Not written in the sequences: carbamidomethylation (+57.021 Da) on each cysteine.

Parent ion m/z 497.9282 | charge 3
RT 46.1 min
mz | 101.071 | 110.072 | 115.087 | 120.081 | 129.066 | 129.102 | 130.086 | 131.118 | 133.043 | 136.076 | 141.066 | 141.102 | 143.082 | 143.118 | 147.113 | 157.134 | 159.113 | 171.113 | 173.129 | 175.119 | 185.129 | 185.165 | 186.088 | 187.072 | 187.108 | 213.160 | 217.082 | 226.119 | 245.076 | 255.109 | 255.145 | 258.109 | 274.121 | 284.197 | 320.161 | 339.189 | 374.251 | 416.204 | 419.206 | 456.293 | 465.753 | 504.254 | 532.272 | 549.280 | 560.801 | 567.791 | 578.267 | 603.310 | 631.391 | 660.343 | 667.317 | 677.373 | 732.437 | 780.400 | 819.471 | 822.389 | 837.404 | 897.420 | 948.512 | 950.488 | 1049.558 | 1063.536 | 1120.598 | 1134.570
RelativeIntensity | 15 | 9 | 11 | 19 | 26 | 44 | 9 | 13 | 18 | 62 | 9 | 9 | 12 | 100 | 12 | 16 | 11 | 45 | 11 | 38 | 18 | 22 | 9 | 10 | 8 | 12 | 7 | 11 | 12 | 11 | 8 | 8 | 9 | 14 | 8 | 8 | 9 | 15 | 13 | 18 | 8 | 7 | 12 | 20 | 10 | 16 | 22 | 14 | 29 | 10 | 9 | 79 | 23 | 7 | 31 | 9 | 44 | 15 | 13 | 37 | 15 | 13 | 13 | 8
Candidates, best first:
1. AGGSVAVLCPYNRK - 99%
Calculated mass: 1490.7664 Da
Species: Homo sapiens
Precursor neutral mass: 1490.763 Da
Residues whose order the peaks leave open: A1-G2, S4-V5, P10-R13
Peak assignments:
* 101.071 = a2
* 129.066 = b2
* 129.102 = y1-H2O
* 130.086 = y1-NH3
* 133.043 = immonium C(cam)
* 136.076 = immonium Y
* 147.113 = y1
* 186.088 = b3
* 255.109 = b4-H2O
* 284.197 = int(AVL)
* 339.189 = y5 2+
* 419.206 = y6 2+
* 560.801 = y9 2+
* 660.343 = y5-NH3
* 677.373 = y5
* 837.404 = y6
* 950.488 = y7
* 1049.558 = y8
* 1120.598 = y9

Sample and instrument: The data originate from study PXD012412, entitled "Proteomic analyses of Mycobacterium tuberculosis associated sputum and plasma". The study covers Mycobacterium tuberculosis and Homo sapiens. Proteins digested by filter-aided sample preparation (FASP) with trypsin; shotgun LC-MS/MS on an Ultimate 3000 nano-LC coupled to a Q Exactive mass spectrometer, data-dependent acquisition. Experimental condition: extract: FASP tryptic digest. Protease: trypsin. For these measurements the instrument was Q Exactive and fragmentation was done by HCD.